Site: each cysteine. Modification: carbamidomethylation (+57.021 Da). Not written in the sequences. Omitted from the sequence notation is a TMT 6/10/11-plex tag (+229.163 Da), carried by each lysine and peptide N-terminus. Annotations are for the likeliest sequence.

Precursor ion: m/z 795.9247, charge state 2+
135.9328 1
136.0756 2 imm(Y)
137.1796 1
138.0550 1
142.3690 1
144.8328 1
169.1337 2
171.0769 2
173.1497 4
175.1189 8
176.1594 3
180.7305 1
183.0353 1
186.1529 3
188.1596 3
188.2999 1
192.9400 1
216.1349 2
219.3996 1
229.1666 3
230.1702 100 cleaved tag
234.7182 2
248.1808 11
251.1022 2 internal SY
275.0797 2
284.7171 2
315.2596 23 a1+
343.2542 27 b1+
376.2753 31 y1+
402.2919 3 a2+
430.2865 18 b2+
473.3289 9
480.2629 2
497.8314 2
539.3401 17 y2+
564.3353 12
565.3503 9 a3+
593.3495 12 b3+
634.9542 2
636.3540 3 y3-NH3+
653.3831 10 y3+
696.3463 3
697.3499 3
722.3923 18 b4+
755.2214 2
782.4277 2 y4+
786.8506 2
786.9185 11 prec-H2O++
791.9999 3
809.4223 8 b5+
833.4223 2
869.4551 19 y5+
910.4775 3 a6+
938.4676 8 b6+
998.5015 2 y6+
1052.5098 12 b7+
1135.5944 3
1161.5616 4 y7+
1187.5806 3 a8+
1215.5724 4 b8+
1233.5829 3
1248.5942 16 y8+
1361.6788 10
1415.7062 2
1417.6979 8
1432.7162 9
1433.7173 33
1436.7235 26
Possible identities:
  LSYESENYK (confident)
Modifications: only the fixed ones
Formula: C66[13C]8H113N13[15N]2O23
Precursor error: +0.4 ppm
Backbone bonds with an ion: 8 of 8
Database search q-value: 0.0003
Order not fixed by the main ion series: none

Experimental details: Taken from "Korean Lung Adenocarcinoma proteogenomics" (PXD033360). The sample originates from Homo sapiens. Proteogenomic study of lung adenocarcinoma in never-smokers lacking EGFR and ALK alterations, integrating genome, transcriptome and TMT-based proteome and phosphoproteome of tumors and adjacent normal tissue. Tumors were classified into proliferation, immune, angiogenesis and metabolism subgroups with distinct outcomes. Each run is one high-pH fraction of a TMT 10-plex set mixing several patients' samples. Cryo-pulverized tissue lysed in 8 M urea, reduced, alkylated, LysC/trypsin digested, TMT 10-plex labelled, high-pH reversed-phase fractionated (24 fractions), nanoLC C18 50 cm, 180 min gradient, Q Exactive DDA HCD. Recorded for this sample: material: lung tissue; clinical group: never-smoker lung adenocarcinoma without EGFR or ALK alteration; extract: tryptic peptides, high-pH reversed-phase fraction, global proteome; fraction: 10. Protein digestion was performed with trypsin. Instrument used: Q Exactive. Fragmentation used: HCD.